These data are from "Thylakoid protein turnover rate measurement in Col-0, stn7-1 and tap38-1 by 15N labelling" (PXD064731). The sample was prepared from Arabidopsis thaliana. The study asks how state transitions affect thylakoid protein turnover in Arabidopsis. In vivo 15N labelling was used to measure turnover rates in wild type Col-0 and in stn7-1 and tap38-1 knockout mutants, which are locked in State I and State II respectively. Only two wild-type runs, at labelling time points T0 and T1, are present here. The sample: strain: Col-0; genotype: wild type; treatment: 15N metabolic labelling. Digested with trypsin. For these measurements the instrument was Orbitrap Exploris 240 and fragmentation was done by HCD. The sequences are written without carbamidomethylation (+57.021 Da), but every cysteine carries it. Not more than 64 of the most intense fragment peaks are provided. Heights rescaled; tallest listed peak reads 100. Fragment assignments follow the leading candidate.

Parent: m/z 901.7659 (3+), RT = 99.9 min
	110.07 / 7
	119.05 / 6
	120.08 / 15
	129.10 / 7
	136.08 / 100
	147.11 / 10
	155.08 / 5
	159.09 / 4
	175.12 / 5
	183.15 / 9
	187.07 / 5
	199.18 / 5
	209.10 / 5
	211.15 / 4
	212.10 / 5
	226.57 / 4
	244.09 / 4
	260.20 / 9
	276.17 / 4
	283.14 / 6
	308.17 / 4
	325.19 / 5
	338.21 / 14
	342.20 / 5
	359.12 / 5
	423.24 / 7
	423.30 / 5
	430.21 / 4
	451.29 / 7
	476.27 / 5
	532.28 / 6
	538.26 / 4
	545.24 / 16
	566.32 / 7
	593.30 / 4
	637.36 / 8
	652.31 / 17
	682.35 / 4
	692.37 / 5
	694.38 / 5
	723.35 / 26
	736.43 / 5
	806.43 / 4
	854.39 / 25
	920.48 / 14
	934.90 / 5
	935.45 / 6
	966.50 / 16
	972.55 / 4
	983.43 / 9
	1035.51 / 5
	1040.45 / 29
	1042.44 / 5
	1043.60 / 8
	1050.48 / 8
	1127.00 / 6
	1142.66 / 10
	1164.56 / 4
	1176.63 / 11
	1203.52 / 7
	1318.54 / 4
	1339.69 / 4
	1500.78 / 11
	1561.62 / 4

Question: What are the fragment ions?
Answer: immonium H 110.07; immonium F 120.08; immonium Y 136.08; y1+ 175.12; internal DA 187.07; internal HA 209.10; internal NE 244.09; y2+ 276.17; internal VHA 308.17; b3+ 338.21; internal LID 342.20; y3+ 423.24; a4+ 423.30; b4+ 451.29; y4+ 538.26; b5+ 566.32; b6+ 637.36; y5+ 652.31; y6+ 723.35; b7+ 736.43; y7+ 854.39; y16++ 934.90; b9+ 972.55; y8+ 983.43; y9+ 1040.45; b10+ 1043.60; y20++ 1127.00; b11+ 1142.66; y10+ 1203.52; y11+ 1318.54; b14+ 1500.78; y13+ 1561.62

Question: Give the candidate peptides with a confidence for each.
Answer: [Gln->pyro-Glu]-QILIDAVVHAVNEDYGEMANDFTR (very high, 99%)

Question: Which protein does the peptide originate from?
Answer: Protein ACTIVITY OF BC1 COMPLEX KINASE 1, chloroplastic (ABC1K1, Q8RWG1), residues 431 to 454 (other genes whose proteins hold it: 3).

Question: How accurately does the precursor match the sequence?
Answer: theoretical_mz=901.7622; error=+4.2 ppm.

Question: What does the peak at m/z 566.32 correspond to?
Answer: Peak m/z 566.32 -> b5+: the first 5 residues (QILID), charge 1+.

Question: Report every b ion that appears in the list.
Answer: b3, b4, b5, b6, b7, b9, b10, b11 and b14.